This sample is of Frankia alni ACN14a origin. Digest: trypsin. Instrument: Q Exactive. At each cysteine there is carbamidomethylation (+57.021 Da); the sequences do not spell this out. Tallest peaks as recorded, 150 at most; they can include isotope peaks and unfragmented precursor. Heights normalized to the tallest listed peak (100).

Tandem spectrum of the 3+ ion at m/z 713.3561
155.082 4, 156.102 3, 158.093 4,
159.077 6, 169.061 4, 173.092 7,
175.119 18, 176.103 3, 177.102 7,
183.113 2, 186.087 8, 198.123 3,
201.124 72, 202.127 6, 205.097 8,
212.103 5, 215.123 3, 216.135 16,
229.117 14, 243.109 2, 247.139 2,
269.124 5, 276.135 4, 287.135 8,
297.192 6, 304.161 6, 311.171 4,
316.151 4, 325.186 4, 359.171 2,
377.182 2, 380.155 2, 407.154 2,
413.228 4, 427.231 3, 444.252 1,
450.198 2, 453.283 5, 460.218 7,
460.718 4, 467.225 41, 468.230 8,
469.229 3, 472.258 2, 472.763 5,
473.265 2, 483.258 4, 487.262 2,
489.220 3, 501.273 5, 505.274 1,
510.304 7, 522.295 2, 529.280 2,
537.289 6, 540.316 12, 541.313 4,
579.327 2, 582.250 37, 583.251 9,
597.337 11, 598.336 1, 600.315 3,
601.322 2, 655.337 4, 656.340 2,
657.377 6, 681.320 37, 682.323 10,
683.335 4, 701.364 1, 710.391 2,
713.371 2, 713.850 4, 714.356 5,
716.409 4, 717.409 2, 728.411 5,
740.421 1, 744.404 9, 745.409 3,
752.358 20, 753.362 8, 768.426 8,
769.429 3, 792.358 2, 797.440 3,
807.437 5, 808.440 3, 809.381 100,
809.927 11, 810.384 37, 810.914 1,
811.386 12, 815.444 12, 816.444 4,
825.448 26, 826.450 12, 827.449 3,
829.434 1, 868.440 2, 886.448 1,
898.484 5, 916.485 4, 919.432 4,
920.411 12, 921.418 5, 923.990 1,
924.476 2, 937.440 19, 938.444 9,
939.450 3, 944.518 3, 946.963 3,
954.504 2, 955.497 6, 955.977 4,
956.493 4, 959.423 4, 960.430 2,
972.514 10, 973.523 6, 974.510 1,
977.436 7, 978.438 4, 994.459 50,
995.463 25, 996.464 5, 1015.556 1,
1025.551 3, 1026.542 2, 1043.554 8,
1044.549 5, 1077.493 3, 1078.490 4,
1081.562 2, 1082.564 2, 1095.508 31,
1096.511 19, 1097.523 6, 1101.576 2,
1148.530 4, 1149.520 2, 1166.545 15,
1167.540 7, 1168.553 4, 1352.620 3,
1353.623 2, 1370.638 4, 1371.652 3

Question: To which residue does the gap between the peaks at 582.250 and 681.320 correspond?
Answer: Subtraction gives 99.070, which matches the residue mass of valine (V) (99.068).

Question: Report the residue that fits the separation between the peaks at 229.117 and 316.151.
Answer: gap=87.034; residue=serine (S); residue mass=87.032

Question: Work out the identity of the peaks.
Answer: y1 175.119; y2 304.161; y3 467.225; y4 582.250; y5 681.320; y6 752.358; y7 809.381; y8 937.440; y9 994.459; y10 1095.508; y11 1166.545; y13 1370.638; b2 229.117; b3 316.151; b5 501.273; b7 655.337; b8 768.426; b9 825.448; b9²⁺ 413.228; b10 972.514; b11 1043.554; y1-NH3 158.093; y2-NH3 287.135; y3-NH3 450.198; y7-NH3 792.358; y8-H2O 919.432; y8-NH3 920.411; y8-H2O²⁺ 460.218; y9-NH3 977.436; y9-NH3²⁺ 489.220; y10-H2O 1077.493; y10-NH3 1078.490; y11-H2O 1148.530; y13-H2O 1352.620; y19-NH3²⁺ 946.963; b5-H2O 483.258; b9-H2O 807.437; b10-H2O 954.504; b10-NH3 955.497; b11-H2O 1025.551; a2 201.124; a10 944.518; a11 1015.556; int. GP 155.082; int. TG 159.077; int. AT 173.092; int. GF-CO 177.102; int. GQ 186.087; int. SK-H2O 198.123; int. GF 205.097; int. GPG 212.103; int. SK 216.135; int. GQG 243.109; int. GFA 276.135; int. GPGI 325.186; int. GFAT 377.182; int. PGIGF 472.258; a2 13C 202.127; y8-H2O²⁺ 13C 460.718; y3 13C 468.230; y3 13C2 469.229; y4 13C 583.251; b7 13C 656.340; y5 13C 682.323; y6 13C 753.362; b8 13C 769.429; b9-H2O 13C 808.440; y7 13C 810.384; y7 13C2 811.386; b9 13C 826.450; b9 13C2 827.449; y8-NH3 13C 921.418; y8 13C 938.444; y8 13C2 939.450; b10-NH3 13C 956.493; b10 13C 973.523; y9-NH3 13C 978.438; y9 13C 995.463; y9 13C2 996.464; b11 13C 1044.549; y10 13C 1096.511; y10 13C2 1097.523; y11 13C 1167.540; y11 13C2 1168.553; y13-H2O 13C 1353.623; y13 13C 1371.652

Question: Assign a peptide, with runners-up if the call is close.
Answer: DISKGPGIGFATGQGAVDYER
Certainty: 0.99
Other contenders: none

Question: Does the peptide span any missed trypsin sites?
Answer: The sequence shows 1: after K4.

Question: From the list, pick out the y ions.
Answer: y1, y2, y3, y4, y5, y6, y7, y8, y9, y10, y11 and y13.